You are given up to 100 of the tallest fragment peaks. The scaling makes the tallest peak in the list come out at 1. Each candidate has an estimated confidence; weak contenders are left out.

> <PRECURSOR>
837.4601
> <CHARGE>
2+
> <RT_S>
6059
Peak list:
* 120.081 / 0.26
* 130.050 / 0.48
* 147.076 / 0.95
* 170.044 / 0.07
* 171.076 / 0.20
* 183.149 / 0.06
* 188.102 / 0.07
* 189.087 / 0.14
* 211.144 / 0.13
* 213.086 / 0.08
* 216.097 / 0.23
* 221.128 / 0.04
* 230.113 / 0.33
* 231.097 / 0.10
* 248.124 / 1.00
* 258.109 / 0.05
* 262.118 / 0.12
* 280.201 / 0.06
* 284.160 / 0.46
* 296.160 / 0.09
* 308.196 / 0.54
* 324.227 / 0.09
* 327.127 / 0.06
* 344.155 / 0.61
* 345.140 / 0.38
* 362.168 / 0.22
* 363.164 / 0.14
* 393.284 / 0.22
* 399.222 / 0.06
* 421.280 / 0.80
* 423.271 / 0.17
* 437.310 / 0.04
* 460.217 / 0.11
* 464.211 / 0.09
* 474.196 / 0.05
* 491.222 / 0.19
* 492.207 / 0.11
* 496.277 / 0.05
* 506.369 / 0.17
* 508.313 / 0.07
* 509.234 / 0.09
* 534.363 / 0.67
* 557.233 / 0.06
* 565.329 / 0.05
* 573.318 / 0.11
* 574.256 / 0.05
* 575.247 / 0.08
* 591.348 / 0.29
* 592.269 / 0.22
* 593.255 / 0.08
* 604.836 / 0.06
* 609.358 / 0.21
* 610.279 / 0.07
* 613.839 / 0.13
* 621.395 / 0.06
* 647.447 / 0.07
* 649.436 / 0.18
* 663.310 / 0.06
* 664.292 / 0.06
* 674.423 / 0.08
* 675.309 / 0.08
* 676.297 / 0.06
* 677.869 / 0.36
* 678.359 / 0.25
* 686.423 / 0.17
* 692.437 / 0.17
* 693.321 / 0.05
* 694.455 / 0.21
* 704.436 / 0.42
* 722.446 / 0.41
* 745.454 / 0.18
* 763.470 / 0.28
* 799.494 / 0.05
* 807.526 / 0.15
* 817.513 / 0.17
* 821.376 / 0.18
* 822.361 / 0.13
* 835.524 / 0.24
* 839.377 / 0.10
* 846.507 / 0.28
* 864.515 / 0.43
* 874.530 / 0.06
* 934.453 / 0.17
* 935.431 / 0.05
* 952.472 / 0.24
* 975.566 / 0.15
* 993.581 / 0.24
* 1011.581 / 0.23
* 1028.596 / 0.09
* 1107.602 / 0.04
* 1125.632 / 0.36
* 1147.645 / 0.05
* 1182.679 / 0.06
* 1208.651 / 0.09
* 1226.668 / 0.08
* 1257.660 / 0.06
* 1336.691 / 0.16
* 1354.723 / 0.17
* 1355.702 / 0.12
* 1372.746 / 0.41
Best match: STLPPLLLGTATFNTQ [0.99]
Molecular formula: C76H124N18O24
Theoretical neutral mass: 1672.9036 Da
Cleavages seen: 13 of 15
Precursor neutral mass: 1672.906 Da
Fragment annotation:
mz,ion
120.081,imm(F)
130.050,y1-NH3
147.076,y1
171.076,b2-H2O
183.149,int LP-CO
188.102,int NT-CO
189.087,b2
211.144,int LP
216.097,int NT
230.113,y2-H2O
231.097,y2-NH3
248.124,y2
262.118,int FN
284.160,b3-H2O
308.196,int LPP
324.227,int PLL
344.155,y3-H2O
345.140,y3-NH3
362.168,y3
363.164,int TFN
399.222,b4
421.280,int LPPL
437.310,int PLLL
464.211,int TFNT
491.222,y4-H2O
492.207,y4-NH3
496.277,b5
509.234,y4
534.363,int PPLLL
591.348,b6-H2O
592.269,y5-H2O
593.255,y5-NH3
609.358,b6
610.279,y5
663.310,y6-H2O
664.292,y6-NH3
704.436,b7-H2O
722.446,b7
817.513,b8-H2O
821.376,y8-H2O
822.361,y8-NH3
835.524,b8
839.377,y8
874.530,b9-H2O
934.453,y9-H2O
935.431,y9-NH3
952.472,y9
993.581,b10
1257.660,y12-H2O
1354.723,y13-H2O
1355.702,y13-NH3
1372.746,y13

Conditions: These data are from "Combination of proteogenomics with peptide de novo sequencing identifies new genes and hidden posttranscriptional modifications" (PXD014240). The sample was obtained from Sordaria macrospora. Conditions of this sample: strain: R19027 (wild type); genotype: wild type; genome: PRJNA391581; material: mycelium; time: 7 days; medium: BMM liquid medium; method: trypsin digestion, pH 8. Protease used: trypsin.